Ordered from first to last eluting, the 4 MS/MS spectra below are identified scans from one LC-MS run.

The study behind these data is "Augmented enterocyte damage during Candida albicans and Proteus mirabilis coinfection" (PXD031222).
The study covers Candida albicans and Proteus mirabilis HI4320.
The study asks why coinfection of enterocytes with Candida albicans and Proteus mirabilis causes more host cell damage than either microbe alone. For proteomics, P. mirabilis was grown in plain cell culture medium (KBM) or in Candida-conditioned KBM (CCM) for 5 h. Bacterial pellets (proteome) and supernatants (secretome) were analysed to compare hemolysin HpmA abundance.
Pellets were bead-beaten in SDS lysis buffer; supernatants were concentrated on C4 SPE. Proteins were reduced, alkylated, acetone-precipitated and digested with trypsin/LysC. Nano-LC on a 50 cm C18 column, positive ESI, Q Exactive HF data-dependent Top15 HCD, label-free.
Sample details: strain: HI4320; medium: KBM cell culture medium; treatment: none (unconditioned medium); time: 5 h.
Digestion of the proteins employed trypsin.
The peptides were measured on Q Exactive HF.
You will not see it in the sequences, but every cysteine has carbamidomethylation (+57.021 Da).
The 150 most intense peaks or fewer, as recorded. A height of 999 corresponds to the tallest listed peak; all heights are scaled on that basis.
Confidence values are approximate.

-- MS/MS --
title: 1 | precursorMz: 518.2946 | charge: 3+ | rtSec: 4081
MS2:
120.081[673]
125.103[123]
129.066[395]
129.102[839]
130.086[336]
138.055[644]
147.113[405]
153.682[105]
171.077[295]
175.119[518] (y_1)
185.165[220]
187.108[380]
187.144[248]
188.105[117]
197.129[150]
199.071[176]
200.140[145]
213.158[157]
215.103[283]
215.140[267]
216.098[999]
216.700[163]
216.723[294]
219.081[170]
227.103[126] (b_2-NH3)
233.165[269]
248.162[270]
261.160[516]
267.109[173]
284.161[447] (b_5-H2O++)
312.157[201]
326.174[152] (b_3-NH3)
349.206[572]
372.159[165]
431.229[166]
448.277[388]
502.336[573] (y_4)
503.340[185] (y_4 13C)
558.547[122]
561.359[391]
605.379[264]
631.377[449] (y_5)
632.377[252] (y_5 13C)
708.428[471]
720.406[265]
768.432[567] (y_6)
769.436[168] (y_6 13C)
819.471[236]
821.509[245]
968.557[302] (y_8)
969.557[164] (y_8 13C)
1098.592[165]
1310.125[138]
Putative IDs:
1. KDVIESIHETLIR (0.90)
From protein: Sigma factor-binding protein Crl (crl, B4EUU9)
Residues: 90-102
Neutral mass: 1551.862 Da
Order not fixed by the main ion series: K1-E5, S6-I7, T10-I12
Apparently also in the isolation window: TNLFIVTTK (2+, m/z 518.81): y_1 147.11, b_2 216.10, y_2 248.16, y_3 349.21, y_4 448.28, y_5 561.36, y_6 708.43, y_7 821.51

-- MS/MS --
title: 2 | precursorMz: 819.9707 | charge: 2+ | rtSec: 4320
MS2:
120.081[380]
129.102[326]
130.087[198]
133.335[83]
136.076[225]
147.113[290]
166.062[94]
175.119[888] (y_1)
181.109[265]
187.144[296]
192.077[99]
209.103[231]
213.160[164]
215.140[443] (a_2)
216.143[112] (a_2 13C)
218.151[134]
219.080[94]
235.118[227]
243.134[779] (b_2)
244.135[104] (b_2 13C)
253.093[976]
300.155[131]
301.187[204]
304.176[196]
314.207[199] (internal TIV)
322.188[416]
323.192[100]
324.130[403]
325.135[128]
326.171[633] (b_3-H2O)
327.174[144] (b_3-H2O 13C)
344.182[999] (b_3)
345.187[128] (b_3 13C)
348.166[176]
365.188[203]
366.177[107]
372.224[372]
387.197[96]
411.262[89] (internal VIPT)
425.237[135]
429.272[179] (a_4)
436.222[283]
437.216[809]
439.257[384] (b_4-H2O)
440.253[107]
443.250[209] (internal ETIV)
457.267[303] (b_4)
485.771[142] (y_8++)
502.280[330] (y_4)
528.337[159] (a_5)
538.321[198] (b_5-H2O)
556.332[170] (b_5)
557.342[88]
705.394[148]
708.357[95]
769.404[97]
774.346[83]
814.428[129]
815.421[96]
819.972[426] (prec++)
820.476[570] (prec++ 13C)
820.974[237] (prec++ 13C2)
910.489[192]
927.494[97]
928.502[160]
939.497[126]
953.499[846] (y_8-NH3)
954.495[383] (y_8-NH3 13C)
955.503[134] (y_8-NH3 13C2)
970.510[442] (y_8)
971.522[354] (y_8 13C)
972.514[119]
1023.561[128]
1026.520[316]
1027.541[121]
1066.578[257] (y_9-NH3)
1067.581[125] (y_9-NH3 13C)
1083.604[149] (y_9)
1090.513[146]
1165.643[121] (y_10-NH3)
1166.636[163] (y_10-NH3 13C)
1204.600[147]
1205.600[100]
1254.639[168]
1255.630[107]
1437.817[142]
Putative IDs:
1. LETIVIPTNRPMVR (0.99)
From protein: Protein translocase subunit SecA (secA, B4F102)
Residues: 407-420
Neutral mass: 1637.927 Da
Order not fixed by the main ion series: L1-E2, P7-R10, P11-V13
Apparently also in the isolation window: IAHDISAYSFVAM[Oxidation]AK (2+, m/z 820.41): y_1 147.11, y_2 218.15, b_3 322.19, y_3 365.19, y_4 436.22, b_4 437.22, b_11 1204.60

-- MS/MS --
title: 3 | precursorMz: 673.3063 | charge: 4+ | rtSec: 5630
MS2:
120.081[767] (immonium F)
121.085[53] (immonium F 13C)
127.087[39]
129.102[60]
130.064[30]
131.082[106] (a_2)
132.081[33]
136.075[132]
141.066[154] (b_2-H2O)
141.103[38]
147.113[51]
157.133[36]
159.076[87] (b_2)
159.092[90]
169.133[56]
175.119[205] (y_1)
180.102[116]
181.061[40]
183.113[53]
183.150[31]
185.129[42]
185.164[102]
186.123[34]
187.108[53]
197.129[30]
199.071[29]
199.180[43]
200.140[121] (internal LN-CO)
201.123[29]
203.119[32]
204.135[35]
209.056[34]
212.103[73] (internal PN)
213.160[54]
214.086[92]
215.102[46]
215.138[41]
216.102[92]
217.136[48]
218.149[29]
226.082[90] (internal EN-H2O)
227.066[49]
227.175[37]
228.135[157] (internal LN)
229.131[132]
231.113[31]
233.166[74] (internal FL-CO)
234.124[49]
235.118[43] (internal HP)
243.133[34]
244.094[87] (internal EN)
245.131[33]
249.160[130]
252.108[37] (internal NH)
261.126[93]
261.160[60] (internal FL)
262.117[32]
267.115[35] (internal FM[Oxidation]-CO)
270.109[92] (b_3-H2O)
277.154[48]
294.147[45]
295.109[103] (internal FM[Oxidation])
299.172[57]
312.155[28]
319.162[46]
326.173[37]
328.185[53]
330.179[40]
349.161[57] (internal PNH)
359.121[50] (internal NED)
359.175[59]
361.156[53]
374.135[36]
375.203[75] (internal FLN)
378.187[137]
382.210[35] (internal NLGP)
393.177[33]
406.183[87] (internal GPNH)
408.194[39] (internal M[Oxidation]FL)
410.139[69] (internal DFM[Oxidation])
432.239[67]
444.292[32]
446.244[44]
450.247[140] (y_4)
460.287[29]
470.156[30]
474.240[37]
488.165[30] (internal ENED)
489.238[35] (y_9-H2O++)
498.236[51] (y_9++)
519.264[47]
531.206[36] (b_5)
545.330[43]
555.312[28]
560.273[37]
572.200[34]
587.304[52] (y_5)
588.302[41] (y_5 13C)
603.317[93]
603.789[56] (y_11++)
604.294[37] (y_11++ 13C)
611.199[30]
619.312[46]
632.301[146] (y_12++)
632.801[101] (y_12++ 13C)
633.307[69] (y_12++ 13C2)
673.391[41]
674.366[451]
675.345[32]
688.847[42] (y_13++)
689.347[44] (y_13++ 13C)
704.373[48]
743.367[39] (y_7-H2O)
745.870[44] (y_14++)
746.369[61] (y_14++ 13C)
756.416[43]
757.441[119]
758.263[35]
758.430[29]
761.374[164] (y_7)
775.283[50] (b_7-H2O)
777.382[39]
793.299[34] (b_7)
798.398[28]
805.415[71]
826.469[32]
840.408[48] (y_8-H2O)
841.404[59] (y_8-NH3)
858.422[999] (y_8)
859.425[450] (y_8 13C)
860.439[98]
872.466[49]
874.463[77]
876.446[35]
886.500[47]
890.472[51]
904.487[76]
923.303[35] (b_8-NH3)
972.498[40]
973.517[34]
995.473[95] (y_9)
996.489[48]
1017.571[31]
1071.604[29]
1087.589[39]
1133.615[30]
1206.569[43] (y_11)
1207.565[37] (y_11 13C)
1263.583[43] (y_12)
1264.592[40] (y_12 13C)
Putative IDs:
1. GTENEDFM[Oxidation]FLNLGPNHPSSHGAFR (0.99)
From protein: NADH-quinone oxidoreductase subunit C/D (nuoC, B4EZC8)
Residues: 208-231
Neutral mass: 2689.196 Da
Order not fixed by the main ion series: G1-T2, E3-E5, D6-F7, M8-L10, P14-N15, G21-F23

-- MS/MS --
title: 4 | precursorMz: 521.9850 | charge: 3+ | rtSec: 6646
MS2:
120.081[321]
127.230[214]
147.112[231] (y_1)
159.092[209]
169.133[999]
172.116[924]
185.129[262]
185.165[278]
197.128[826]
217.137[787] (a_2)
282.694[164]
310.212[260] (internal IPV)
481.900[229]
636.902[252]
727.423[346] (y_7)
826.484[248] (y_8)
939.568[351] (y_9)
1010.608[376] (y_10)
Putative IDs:
1. MIPVIALVGRPNVGK (0.90)
From protein: GTPase Der (der, B4EZS9)
Residues: 1-15
Neutral mass: 1562.933 Da
Order not fixed by the main ion series: M1-I5, G9-G14